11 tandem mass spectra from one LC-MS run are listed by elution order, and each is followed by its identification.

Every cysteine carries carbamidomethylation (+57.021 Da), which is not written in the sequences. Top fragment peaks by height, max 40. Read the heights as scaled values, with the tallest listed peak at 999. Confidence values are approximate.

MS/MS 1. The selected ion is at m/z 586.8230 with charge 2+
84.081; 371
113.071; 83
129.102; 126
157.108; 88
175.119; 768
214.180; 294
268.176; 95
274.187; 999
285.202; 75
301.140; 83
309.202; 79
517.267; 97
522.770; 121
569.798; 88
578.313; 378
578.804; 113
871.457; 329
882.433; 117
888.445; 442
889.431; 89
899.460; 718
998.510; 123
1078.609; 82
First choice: KRLEENEVR - 0.99
Matched intensity: 82%
Backbone bonds with an ion: 5 of 8
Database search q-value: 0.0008
Matched peaks:
84.08 → Imm-K-NH3
157.11 → y1-H2O
175.12 → y1
268.18 → b2-NH3
274.19 → y2
285.20 → b2
517.27 → y4
522.77 → y8++
578.31 → p-NH3++
871.46 → a7
882.43 → b7-NH3
888.45 → y7
899.46 → b7
998.51 → b8

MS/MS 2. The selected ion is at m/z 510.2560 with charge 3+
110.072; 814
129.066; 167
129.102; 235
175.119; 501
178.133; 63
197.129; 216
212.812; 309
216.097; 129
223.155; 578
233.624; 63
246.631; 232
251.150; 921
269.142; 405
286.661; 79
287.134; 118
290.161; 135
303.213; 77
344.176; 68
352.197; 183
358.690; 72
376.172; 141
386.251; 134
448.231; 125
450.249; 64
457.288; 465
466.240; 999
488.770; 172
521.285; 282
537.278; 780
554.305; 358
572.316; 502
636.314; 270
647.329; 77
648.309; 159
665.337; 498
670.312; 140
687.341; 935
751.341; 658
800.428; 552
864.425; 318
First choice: HLTNAQIDDAM[+15.9949]KR - 0.99
Matched intensity: 83%
Backbone bonds with an ion: 11 of 12
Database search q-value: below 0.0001
Matched peaks:
110.07 → Imm-H
175.12 → y1
216.10 → internal TN
223.16 → a2
233.62 → b4++
251.15 → b2
269.14 → b5++
287.13 → internal TNA
303.21 → y2
344.18 → y6-CH4SO++
352.20 → b3
376.17 → y6++
386.25 → y3-CH4SO
448.23 → b4-H2O
450.25 → y3
457.29 → y4-CH4SO
466.24 → b4
521.29 → y4
537.28 → b5
572.32 → y5-CH4SO
636.31 → y5
647.33 → b6-H2O
648.31 → b6-NH3
665.34 → b6
687.34 → y12-H2O++
751.34 → y6
800.43 → y7-CH4SO
864.43 → y7

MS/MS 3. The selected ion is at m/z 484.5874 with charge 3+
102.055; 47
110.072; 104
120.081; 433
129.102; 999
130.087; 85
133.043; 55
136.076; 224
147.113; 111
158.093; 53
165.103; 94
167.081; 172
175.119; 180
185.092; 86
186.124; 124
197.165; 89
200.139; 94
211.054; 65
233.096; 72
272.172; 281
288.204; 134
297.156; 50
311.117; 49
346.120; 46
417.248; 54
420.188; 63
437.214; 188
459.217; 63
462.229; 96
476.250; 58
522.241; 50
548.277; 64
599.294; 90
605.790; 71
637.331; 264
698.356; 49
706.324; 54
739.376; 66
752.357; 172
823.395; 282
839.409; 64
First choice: KIDSGKADGYELR - 0.99
Matched intensity: 30%
Backbone bonds with an ion: 9 of 12
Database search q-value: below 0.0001
Matched peaks:
102.06 → Imm-E
136.08 → Imm-Y
158.09 → y1-NH3
175.12 → y1
288.20 → y2
417.25 → y3
476.25 → y8++
548.28 → y10++
605.79 → y11++
637.33 → y5
752.36 → y6
823.40 → y7

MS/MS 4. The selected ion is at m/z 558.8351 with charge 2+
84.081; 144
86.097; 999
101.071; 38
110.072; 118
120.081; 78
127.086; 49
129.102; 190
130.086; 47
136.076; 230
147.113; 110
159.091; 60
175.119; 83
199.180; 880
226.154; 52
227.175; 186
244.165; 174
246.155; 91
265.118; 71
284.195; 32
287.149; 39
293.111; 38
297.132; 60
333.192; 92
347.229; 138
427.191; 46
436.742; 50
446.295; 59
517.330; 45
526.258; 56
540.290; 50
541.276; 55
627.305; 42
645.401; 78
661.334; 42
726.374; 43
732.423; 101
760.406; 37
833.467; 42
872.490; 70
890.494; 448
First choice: LIGTSGAAVTVK - 0.99
Matched intensity: 69%
Backbone bonds with an ion: 8 of 11
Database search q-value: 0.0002
Matched peaks:
84.08 → Imm-K-NH3
86.10 → Imm-L/I
129.10 → y1-H2O
130.09 → y1-NH3
147.11 → y1
199.18 → a2
227.18 → b2
284.20 → b3
347.23 → y3
436.74 → y10-H2O++
446.30 → y4
517.33 → y5
645.40 → y7
732.42 → y8
833.47 → y9
872.49 → y10-H2O
890.49 → y10

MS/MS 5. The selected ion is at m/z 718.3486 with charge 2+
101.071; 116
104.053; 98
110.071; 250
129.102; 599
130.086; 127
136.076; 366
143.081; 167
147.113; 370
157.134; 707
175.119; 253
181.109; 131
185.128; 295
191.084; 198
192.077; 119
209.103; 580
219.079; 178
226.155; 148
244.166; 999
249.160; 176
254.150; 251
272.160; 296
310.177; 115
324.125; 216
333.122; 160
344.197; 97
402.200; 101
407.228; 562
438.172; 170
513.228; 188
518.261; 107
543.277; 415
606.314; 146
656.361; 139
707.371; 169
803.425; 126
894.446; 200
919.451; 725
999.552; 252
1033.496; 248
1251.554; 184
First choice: AISMNPDTAQPYK - 0.99
Matched intensity: 66%
Backbone bonds with an ion: 8 of 12
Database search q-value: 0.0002
Matched peaks:
101.07 → Imm-Q
104.05 → Imm-M
129.10 → y1-H2O
130.09 → y1-NH3
136.08 → Imm-Y
147.11 → y1
157.13 → a2
185.13 → b2
191.08 → internal SM-CO
219.08 → internal SM
244.17 → a3
254.15 → b3-H2O
272.16 → b3
310.18 → y2
333.12 → internal SMN
407.23 → y3
513.23 → internal PDTAQ
518.26 → y4-NH3
707.37 → y6
919.45 → y8
1033.50 → y9
1251.55 → y11
Apparently also in the isolation window: AHDNPVFLPSDPK/2 at m/z 718.86, with b2 209.10, b4 438.17, y5 543.28, y6 656.36, y7 803.43, b8 894.45, y9 999.55

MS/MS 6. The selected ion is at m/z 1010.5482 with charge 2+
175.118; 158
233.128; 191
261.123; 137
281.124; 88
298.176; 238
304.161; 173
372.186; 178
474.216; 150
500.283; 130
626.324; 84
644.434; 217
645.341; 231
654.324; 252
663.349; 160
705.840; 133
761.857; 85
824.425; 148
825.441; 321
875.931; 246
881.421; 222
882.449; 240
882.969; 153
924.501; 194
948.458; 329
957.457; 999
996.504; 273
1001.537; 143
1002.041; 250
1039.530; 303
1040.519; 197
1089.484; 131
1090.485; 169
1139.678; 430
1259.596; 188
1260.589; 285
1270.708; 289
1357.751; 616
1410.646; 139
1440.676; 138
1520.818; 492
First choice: KQDKYSMKPVVAVLEER - 0.90
Matched intensity: 37%
Backbone bonds with an ion: 7 of 16
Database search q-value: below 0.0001
Matched peaks:
175.12 → y1
304.16 → y2
372.19 → b3
500.28 → b4
645.34 → b5-H2O
663.35 → b5
881.42 → b7
1001.54 → p-H2O++
1002.04 → p-NH3++
1139.68 → y10
1270.71 → y11
1357.75 → y12
1520.82 → y13

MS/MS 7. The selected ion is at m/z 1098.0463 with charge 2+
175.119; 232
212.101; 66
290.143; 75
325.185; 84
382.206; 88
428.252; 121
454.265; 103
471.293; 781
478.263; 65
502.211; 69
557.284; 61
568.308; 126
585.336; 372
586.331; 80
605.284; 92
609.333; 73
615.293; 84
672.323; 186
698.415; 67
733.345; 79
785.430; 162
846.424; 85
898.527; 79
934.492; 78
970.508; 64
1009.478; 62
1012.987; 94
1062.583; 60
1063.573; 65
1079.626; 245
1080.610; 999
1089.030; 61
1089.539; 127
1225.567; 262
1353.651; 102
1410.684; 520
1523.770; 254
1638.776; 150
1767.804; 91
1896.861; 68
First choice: GIKEEDIGKESYLQSVEDR - 0.99
Matched intensity: 44%
Backbone bonds with an ion: 14 of 18
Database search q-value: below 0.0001
Matched peaks:
175.12 → y1
290.14 → y2
428.25 → b4
502.21 → internal KEED
557.28 → b5
605.28 → y5
672.32 → b6
733.35 → y6
846.42 → y7
970.51 → b9
1009.48 → y8
1012.99 → y17++
1089.03 → p-H2O++
1089.54 → p-NH3++
1225.57 → y10
1353.65 → y11
1410.68 → y12
1523.77 → y13
1638.78 → y14
1767.80 → y15
1896.86 → y16

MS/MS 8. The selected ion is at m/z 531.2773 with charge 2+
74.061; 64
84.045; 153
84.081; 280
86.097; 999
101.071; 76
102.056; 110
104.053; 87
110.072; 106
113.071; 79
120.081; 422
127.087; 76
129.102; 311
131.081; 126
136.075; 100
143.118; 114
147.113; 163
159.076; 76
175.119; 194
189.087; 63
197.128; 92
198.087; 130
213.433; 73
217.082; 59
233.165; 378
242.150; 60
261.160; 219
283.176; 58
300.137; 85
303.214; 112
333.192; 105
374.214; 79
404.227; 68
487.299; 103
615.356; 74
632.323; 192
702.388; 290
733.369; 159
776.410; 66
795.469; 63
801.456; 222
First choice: GTGITPMAWK - 0.99
Matched intensity: 45%
Backbone bonds with an ion: 6 of 9
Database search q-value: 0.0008
Matched peaks:
74.06 → Imm-T
84.08 → Imm-K-NH3
86.10 → Imm-L/I
104.05 → Imm-M
129.10 → y1-H2O
131.08 → a2
147.11 → y1
159.08 → b2
198.09 → b3-H2O
300.14 → internal PMA
333.19 → y2
404.23 → y3
632.32 → y5
733.37 → y6
Apparently also in the isolation window: FLVSQLAAGR/2 at m/z 531.31, with y1 175.12, b2 261.16, y4 374.21, y5 487.30, y6 615.36, y7 702.39, y8 801.46

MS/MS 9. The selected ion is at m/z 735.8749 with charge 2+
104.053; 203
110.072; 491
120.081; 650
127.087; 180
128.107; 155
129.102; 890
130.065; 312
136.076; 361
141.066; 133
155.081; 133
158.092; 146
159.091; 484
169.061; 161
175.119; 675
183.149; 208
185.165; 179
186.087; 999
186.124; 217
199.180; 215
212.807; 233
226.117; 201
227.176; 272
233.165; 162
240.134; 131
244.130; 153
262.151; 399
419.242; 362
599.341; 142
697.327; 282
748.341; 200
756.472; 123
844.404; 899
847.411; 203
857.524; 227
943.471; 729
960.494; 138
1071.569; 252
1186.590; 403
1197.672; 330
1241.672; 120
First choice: ANVDKVFYDLMR - 0.99
Matched intensity: 49%
Backbone bonds with an ion: 8 of 11
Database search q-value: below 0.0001
Matched peaks:
104.05 → Imm-M
120.08 → Imm-F
136.08 → Imm-Y
158.09 → a2
169.06 → b2-NH3
175.12 → y1
186.09 → b2
244.13 → internal DK
419.24 → y3
697.33 → y5
844.40 → y6
943.47 → y7
1071.57 → y8
1186.59 → y9

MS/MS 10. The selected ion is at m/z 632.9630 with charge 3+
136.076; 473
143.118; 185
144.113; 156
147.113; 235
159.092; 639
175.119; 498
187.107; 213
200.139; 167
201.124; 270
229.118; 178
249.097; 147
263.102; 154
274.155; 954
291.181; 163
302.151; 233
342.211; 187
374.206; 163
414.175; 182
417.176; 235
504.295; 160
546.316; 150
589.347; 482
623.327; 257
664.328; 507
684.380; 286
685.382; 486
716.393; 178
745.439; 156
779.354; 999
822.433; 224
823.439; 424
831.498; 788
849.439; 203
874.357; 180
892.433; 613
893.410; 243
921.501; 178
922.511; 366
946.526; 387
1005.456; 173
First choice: EHFGSYGNIIDCVVMR - 0.90
Matched intensity: 31%
Backbone bonds with an ion: 6 of 15
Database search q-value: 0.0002
Matched peaks:
136.08 → Imm-Y
175.12 → y1
249.10 → b2-H2O
414.18 → b3
504.30 → y4
664.33 → y5
779.35 → y6
874.36 → b8-H2O
892.43 → y7
1005.46 → b9

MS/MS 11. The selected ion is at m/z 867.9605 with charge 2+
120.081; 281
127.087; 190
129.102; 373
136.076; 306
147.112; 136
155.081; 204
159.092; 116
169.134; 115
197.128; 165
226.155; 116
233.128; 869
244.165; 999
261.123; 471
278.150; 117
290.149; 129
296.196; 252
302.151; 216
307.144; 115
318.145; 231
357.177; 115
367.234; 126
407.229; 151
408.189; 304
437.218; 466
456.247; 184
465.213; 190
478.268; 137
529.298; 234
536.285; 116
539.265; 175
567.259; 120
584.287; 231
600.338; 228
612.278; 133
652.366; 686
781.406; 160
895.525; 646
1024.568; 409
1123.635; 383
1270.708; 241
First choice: FGPYFVEPVVAGLDPK - 0.99
Matched intensity: 80%
Backbone bonds with an ion: 9 of 15
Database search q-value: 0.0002
Matched peaks:
120.08 → Imm-F
127.09 → internal GP-CO
129.10 → y1-H2O
136.08 → Imm-Y
147.11 → y1
155.08 → internal GP
169.13 → internal PV-CO
197.13 → internal PV
226.16 → y2-H2O
233.13 → internal PY-CO
244.17 → y2
261.12 → internal PY
296.20 → internal PVV
302.15 → b3
318.15 → internal GPY
357.18 → internal AGLD
367.23 → internal PVVA
408.19 → internal PYF
437.22 → a4
465.21 → b4
529.30 → y5
584.29 → a5
600.34 → y6
612.28 → b5
895.53 → y9
1024.57 → y10
1123.64 → y11
1270.71 → y12

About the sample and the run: Species sampled: Dreissena polymorpha. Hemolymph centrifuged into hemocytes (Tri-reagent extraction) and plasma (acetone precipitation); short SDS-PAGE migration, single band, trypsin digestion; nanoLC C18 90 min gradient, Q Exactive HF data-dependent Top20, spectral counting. The protein sample was treated with trypsin for digestion. MS/MS acquired on Q Exactive HF.